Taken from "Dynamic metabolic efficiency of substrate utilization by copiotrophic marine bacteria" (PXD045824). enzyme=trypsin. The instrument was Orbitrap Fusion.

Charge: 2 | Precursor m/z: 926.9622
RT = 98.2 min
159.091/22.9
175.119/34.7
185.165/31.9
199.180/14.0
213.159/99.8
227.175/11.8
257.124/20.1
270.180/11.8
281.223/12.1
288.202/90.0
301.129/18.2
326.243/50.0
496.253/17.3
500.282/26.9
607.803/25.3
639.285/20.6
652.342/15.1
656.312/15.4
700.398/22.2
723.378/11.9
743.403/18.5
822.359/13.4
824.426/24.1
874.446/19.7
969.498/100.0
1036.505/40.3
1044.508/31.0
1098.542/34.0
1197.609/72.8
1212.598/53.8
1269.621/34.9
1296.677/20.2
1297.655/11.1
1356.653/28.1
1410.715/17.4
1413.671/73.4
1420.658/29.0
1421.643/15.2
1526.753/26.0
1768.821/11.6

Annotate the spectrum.
* 175.119 = y(1)
* 288.202 = y(2)
* 500.282 = y(4)
* 700.398 = y(6)
* 969.498 = y(9)
* 1098.542 = y(10)
* 1197.609 = y(11)
* 1296.677 = y(12)
* 1410.715 = y(13)
* 257.124 = b(3)
* 656.312 = b(6)
* 639.285 = b(6)-NH3
* 159.091 = imm W

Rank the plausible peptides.
AANWNVVEPGDTVPDLR (prob. 0.99)
Probable second peptide in the scan: VLIIGSGPAGYTAGVYASR (2+), giving b(2) 213.159, b(3) 326.243, y(4) 496.253, y(6) 652.342, y(7) 723.378, y(8) 824.426, y(10) 1044.508, y(12) 1212.598, y(13) 1269.621, y(14) 1356.653, y(15) 1413.671, y(16) 1526.753